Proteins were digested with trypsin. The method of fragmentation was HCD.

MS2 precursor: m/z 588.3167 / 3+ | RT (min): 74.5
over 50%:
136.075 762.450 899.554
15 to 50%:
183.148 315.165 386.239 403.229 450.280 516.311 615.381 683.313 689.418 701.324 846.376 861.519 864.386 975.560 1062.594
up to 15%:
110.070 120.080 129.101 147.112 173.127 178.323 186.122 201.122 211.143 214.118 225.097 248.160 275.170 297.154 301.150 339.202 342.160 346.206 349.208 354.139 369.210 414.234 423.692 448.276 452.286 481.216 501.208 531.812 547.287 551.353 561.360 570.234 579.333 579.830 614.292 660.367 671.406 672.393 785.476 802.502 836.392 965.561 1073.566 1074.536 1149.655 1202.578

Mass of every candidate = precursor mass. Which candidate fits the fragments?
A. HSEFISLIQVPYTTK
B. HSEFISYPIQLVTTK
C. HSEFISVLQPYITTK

Answer: B
Matched b and y ions per candidate: 10 for A, 18 for B and 10 for C.

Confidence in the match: 99%
Labelled peaks: imm H (110.070); imm F (120.080); y1-18 (129.101); imm Y (136.075); y1 (147.112); int. PI-28 (183.148); int. PI (211.143); b2 (225.097); y2 (248.160); int. PIQ (339.202); b6-18^2 (342.160); y3 (349.208); b3 (354.139); b7-18^2 (423.692); y4 (448.276); y8^2 (450.280); int. PIQL (452.286); b4 (501.208); y9^2 (531.812); int. PIQLV (551.353); y5 (561.360); b5 (614.292); y6-18 (671.406); y6-17 (672.393); b6-18 (683.313); y6 (689.418); b6 (701.324); y7-17 (785.476); y7 (802.502); a7 (836.392); b7-18 (846.376); b7 (864.386); y8 (899.554); y10 (1149.655); b10 (1202.578)
Further peaks fit a co-eluting peptide: LSNVFVIGAGAK/2 at m/z 588.34, with b2 (201.122); y3 (275.170); b3 (315.165); y4 (346.206); y5 (403.229); b4 (414.234); y6 (516.311); y7 (615.381); b6 (660.367); y8 (762.450); y9 (861.519); y10 (975.560); y11 (1062.594)